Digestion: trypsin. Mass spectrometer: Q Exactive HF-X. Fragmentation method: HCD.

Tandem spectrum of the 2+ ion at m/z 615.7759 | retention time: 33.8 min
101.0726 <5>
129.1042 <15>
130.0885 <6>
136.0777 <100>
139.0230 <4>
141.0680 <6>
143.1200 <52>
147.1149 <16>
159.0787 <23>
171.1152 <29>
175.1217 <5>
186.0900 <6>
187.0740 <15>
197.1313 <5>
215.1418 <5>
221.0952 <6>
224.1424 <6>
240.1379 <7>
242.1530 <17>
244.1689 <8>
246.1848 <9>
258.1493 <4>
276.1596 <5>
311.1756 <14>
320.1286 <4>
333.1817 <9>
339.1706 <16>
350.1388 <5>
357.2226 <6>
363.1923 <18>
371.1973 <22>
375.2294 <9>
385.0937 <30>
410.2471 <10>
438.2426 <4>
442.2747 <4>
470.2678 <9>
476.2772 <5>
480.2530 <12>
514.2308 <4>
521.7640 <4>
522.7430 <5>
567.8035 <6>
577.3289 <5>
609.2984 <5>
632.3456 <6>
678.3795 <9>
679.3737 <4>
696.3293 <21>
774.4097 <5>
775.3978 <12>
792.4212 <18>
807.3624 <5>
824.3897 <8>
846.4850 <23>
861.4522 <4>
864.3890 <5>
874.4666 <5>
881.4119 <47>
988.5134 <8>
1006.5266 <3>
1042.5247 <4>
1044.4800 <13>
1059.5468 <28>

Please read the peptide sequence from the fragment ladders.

Precursor (2+) at m/z 615.7759: neutral mass 1229.537 Da.

With water plus a proton (19.018) as the starting point, the y ladder from the C-terminus reads:
y1 147.1149: +128.0971 = K
y2 276.1596: +129.0447 = E
y3 333.1817: +57.0221 = G
y4 480.2530: +147.0713 = F
y5 609.2984: +129.0454 = E
y6 696.3293: +87.0309 = S
y7 824.3897: +128.0604 = Q
y8 881.4119: +57.0222 = G
y9 1044.4800: +163.0681 = Y
The gap from the last y ion to the whole peptide (MH+) is 186.06, which corresponds to a gap that may be W, or A + D, or E + G (this step gives no order)

b series from the N-terminal end, starting value H+ (1.007):
b ion 187.0740: +186.0667 = a gap that may be W, or A + D, or E + G (this step gives no order)
b ion 350.1388: +163.0648 = Y

Putting the steps together: <186.0667>YGQSEFGEK. This is not a full sequence.

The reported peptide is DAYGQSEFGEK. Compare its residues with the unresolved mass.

The gap of 186.0667 is DA, calculated 186.064.
The whole peptide comes to 1229.520 Da, against 1229.537 measured.

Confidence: confident
What each peak is: 101.07 = immonium Q, 129.10 = y1-H2O, 130.09 = y1-NH3, 136.08 = immonium Y, 147.11 = y1, 159.08 = a2, 187.07 = b2, 258.15 = y2-H2O, 276.16 = y2, 333.18 = y3, 350.14 = b3, 480.25 = y4, 514.23 = y9-NH3^2+, 522.74 = y9^2+, 609.30 = y5, 696.33 = y6, 807.36 = y7-NH3, 824.39 = y7, 864.39 = y8-NH3, 881.41 = y8, 1044.48 = y9